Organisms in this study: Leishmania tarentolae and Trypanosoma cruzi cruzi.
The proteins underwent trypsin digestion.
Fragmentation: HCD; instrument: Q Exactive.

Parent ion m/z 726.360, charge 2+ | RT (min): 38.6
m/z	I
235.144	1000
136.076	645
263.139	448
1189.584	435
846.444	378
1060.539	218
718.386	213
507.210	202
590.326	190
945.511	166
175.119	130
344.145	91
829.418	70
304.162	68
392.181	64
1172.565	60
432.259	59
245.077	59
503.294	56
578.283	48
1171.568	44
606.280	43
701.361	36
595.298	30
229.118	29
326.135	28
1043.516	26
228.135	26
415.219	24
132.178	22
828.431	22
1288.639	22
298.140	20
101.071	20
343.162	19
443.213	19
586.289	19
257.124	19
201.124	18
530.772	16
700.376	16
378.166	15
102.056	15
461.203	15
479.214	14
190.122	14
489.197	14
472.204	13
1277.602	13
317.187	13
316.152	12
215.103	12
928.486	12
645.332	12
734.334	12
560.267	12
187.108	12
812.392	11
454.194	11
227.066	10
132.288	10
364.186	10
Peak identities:
y1+ +R 175.119
y2+ +E 304.162
y3+ +K 432.259
y4+ +A 503.294
y5+ +S 590.326
y6+ +Q 718.386
y7+ +Q 846.444
y8+ +V 945.511
y9+ +D 1060.539
y9++ 530.772
y10+ +E 1189.584
y10++ 595.298
b2+ +YV 263.139
b3+ +E 392.181
b4+ +D 507.210
b5+ +V 606.280
b6+ +Q 734.334
b11+ 1277.602
y6-H2O+ 700.376
y6-NH3+ 701.361
y7-H2O+ 828.431
y7-NH3+ 829.418
y8-NH3+ 928.486
y9-NH3+ 1043.516
y10-H2O+ 1171.568
y10-NH3+ 1172.565
y10-H2O++ 586.289
b4-H2O+ 489.197
a2+ 235.144
a3+ 364.186
a4+ 479.214
a5+ 578.283
DV-CO internal 187.108
VE-CO internal 201.124
DV internal 215.103
ED-H2O internal 227.066
VQ internal 228.135
VE internal 229.118
ED internal 245.077
QQ internal 257.124
VED-H2O internal 326.135
DVQ internal 343.162
VED internal 344.145
VEDV internal 443.213
EDVQ internal 472.204
imm(Q) 101.071
imm(E) 102.056
imm(Y) 136.076
Candidates: {"YVEDVQQSAKER": "99%"}
Backbone bonds with an ion: 10 of 11; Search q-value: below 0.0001; Organism: Leishmania tarentolae